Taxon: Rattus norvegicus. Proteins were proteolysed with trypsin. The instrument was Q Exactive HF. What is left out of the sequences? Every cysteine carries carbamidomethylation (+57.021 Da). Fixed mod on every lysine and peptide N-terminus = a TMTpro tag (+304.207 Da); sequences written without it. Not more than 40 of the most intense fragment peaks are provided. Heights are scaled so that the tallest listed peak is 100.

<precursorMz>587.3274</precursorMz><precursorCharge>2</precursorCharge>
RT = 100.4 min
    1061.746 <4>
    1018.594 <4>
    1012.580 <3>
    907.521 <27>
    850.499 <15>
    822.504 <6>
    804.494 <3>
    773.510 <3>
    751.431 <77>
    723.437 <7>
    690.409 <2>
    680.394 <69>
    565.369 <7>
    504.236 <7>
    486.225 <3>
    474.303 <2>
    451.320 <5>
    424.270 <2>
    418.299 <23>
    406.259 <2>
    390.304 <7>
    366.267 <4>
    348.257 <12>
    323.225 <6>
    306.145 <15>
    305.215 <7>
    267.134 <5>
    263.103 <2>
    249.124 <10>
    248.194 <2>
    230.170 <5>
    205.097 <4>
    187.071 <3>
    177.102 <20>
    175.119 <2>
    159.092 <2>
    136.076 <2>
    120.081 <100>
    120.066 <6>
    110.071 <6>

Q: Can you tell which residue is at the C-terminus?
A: Threonine, symbol T.

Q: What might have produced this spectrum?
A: {"IFDAVGFT": 0.99}

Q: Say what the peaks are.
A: 120.066 y1; 120.081 Imm-F; 177.102 int. GF-CO; 187.071 int. DA; 205.097 int. GF; 249.124 y2-H2O; 263.103 int. FD; 267.134 y2; 305.215 cleaved tag; 306.145 y3-H2O; 390.304 a1; 418.299 b1; 565.369 b2; 680.394 b3; 723.437 a4; 751.431 b4; 822.504 a5; 850.499 b5; 907.521 b6

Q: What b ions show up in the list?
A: b1, b2, b3, b4, b5 and b6.

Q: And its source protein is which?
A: Neurochondrin (Ncdn, O35095), residues 76 to 83.

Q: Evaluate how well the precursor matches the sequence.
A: The expected m/z is 587.3274, making the error 0.0 ppm.